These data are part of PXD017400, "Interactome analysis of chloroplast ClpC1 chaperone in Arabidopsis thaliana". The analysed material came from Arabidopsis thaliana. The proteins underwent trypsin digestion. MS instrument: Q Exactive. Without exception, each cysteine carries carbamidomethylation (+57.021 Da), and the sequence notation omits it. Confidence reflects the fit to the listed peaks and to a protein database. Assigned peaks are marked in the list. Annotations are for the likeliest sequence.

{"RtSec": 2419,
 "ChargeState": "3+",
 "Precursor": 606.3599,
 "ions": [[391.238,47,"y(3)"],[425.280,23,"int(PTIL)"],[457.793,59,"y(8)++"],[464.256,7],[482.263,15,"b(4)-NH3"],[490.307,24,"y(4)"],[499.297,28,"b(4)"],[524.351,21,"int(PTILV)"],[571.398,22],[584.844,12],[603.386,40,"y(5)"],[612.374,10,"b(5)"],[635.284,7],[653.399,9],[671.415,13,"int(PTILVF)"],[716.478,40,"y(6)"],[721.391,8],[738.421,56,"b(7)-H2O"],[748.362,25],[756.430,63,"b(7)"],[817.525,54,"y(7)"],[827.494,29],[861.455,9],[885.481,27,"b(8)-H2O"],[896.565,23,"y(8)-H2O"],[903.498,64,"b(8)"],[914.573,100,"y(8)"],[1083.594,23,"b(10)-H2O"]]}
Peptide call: KELQLGSFPTILVFPK (high, 99%)
Mods: none
Theoretical neutral mass: 1816.0499 Da
Bond coverage: 9 of 15
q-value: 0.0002